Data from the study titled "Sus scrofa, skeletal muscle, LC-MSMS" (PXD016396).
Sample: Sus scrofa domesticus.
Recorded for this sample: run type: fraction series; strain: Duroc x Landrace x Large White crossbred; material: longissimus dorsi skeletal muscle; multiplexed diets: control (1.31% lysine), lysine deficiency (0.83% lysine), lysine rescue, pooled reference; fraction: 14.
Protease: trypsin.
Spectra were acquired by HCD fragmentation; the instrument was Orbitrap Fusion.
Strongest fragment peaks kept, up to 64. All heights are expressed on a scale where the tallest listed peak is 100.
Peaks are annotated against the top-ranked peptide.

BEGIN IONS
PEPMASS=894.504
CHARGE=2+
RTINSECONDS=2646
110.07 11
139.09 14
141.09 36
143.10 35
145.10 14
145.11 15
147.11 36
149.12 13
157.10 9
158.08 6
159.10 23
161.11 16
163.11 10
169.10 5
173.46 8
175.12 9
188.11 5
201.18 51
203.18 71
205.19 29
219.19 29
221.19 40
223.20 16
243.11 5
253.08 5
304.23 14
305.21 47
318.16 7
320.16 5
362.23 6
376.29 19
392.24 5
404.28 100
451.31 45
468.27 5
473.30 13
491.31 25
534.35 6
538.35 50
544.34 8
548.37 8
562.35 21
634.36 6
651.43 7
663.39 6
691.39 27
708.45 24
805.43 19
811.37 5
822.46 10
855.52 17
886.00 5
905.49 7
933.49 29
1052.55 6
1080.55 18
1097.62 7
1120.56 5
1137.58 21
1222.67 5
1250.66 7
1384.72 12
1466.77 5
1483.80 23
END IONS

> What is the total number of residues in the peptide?
Its length is 11 residues.

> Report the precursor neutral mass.
The neutral mass is 1786.993 Da, from (m/z − 1.00728) × 2.

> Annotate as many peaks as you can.
243.11 → NQ internal
376.29 → a1
404.28 → b1
451.31 → y1
473.30 → b2-H2O
491.31 → b2
534.35 → a3
538.35 → y2
544.34 → b3-H2O
562.35 → b3
651.43 → y3
663.39 → a4
691.39 → b4
708.45 → y4
805.43 → b5
855.52 → y5
886.00 → p-NH3^2+
905.49 → a6
933.49 → b6
1080.55 → b7
1097.62 → y7
1120.56 → b8-NH3
1137.58 → b8
1222.67 → a9
1250.66 → b9
1384.72 → y10

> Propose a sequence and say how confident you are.
[iTRAQ8plex]-VSAENQFGISK[iTRAQ8plex]
Estimated confidence: firm
Competing matches: none in contention

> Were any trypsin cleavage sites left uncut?
Zero.

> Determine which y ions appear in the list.
y1, y2, y3, y4, y5, y7 and y10.

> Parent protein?
Titin (A0A480SN35), residues 25077 to 25087 (not unique: other genes encoding it, 18).